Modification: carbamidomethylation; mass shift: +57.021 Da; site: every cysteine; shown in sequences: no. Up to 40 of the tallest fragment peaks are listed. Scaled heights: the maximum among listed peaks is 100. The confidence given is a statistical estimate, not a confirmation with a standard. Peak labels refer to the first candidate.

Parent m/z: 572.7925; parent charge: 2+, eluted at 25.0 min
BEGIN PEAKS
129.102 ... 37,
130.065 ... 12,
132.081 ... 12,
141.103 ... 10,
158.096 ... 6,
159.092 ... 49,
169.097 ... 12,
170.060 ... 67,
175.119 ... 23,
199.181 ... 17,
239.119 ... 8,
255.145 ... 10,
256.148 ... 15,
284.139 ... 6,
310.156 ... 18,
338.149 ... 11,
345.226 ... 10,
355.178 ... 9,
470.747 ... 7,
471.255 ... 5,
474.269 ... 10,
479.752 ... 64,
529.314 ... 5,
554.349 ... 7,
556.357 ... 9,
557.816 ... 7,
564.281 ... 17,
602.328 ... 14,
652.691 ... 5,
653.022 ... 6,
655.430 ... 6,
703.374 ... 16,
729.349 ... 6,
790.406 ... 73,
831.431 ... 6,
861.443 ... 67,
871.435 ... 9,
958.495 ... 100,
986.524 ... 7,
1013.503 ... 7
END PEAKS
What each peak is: int(PA-CO) 141.103 | W immonium 159.092 | int(PA) 169.097 | y1 175.119 | a2 256.148 | b2 284.139 | y3 345.226 | b3 355.178 | y9-H2O++ 470.747 | y4 474.269 | y9++ 479.752 | precursor-NH3++ 564.281 | y5 602.328 | y6 703.374 | y7 790.406 | y8 861.443 | y9 958.495
Proposed peptides:
- WPASTQEGLR (confidence 99%)
Modified residues: none; Formula: C50H77N15O16; Theoretical neutral mass: 1143.5673 Da; Precursor mass error: +2.8 ppm; Species: Homo sapiens; Cleavage: one end was not made by the enzyme; Order taken from the database: G8-L9

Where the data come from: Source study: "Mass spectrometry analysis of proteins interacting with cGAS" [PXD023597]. The sample was sourced from Homo sapiens. Recorded for this sample: strain: HEK293A; material: cell lysate immunoprecipitate; extract: S-protein agarose pull-down, SDS-PAGE gel slices, trypsin digest. Peptides were produced with trypsin as the protease. MS instrument: LTQ Orbitrap Elite | fragmentation: HCD.